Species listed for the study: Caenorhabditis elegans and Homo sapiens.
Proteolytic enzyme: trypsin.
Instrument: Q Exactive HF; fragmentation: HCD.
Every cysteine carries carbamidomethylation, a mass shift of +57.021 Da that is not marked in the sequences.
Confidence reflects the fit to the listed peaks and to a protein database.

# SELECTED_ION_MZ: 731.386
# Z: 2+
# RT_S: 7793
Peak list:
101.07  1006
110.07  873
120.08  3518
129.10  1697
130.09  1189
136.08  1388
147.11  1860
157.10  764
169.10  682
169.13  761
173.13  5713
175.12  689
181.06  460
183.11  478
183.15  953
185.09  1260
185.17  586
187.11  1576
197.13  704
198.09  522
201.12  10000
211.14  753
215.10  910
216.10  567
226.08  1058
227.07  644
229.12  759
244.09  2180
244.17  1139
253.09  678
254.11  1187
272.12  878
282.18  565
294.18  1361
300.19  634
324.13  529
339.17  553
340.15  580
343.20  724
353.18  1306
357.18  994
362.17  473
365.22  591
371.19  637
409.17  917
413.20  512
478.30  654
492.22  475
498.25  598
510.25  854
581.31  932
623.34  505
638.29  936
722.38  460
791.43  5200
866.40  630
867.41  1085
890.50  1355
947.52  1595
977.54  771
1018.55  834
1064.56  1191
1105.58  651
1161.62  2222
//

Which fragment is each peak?
147.11 (y1) | 294.18 (y2) | 365.22 (y3) | 478.30 (y4) | 890.50 (y8) | 947.52 (y9) | 1018.55 (y10) | 1105.58 (y11) | 244.09 (b2) | 357.18 (b3) | 129.10 (y1-H2O) | 130.09 (y1-NH3) | 226.08 (b2-H2O) | 227.07 (b2-NH3) | 339.17 (b3-H2O) | 340.15 (b3-NH3) | 101.07 (a1) | 216.10 (a2) | 722.38 (precursor-H2O^2) | 413.20 (int. PSLD) | 120.08 (imm. F)

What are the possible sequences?
QDLSAGPSLDLAFK
Reliability: 99%
Runners-up: -
Likely interfering peptide: TVVPSSVPALSEFK, 2+, precursor 730.91. Ions: 201.12 (b2) | 300.19 (b3) | 510.25 (y4) | 623.34 (y5) | 791.43 (y7) | 1064.56 (y10) | 1161.62 (y11)